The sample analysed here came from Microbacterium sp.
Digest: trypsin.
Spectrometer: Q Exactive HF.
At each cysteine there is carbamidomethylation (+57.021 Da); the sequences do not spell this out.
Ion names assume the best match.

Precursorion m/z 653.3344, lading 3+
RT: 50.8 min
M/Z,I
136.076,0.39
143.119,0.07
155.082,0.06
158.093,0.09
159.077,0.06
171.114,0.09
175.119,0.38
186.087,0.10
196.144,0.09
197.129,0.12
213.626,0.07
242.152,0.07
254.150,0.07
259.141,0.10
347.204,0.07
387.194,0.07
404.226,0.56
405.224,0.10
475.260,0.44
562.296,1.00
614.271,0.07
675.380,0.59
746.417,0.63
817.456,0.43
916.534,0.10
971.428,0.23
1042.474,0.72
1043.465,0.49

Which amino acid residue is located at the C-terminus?
Arginine, i.e. R.

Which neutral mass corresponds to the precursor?
The expression (m/z − 1.00728) × 3 evaluates to 1956.981 Da.

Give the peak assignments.
y1 +R	175.12
y3 +AT	347.20
y4 +G	404.23
y5 +A	475.26
y6 +S	562.30
y7 +L	675.38
y8 +A	746.42
y9 +A	817.46
b2 +AN	186.09
b6	614.27
b11	971.43
b12 +A	1042.47
y2-NH3	259.14
a2	158.09
int(AV-CO)	143.12
int(AS)	159.08
int(AV)	171.11
int(AAV)	242.15
Y immonium	136.08

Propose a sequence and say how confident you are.
ANAYGHGAASAAVAALSAGATR [0.99]

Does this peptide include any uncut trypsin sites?
There are none.

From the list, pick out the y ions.
y1, y3, y4, y5, y6, y7, y8 and y9.

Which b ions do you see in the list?
b2, b6, b11 and b12.